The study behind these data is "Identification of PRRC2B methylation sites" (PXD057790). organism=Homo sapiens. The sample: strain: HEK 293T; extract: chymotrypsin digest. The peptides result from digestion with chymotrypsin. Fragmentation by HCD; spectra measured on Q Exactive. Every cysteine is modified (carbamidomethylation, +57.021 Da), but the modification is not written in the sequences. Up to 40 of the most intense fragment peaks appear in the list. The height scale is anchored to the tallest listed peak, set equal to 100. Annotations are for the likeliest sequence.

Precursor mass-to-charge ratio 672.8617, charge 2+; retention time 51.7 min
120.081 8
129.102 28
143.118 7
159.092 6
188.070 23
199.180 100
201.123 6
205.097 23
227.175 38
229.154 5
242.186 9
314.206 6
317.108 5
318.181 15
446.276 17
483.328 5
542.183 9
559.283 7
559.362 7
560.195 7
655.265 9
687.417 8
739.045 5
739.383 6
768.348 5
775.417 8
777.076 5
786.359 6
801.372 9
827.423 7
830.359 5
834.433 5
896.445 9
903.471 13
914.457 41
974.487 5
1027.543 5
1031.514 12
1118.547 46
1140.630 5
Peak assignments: 205.097 = y1 +W; 318.181 = y2 +I; 446.276 = y3 +K; 559.362 = y4 +L; 687.417 = y6 +GA; 974.487 = y9 +GDD; 1031.514 = y10 +G; 1118.547 = y11 +S; 227.175 = b2 +LL; 314.206 = b3 +S; 786.359 = b9; 1027.543 = b11 +LK; 1140.630 = b12 +I; 768.348 = b9-H2O; 199.180 = a2; 201.123 = LS internal; 242.186 = LK internal; 317.108 = SGGD internal; 159.092 = imm(W)
Sequences that fit:
1. LLSGGDDGALKIW (prob. 99%)
Molecular formula: C61H97N15O19 | Calculated monoisotopic mass: 1343.7085 Da | Precursor error: +0.2 ppm | Protein's organism: Homo sapiens | Precursor neutral mass: 1343.709 Da | Stretches of unproven order: G5-D7, G8-A9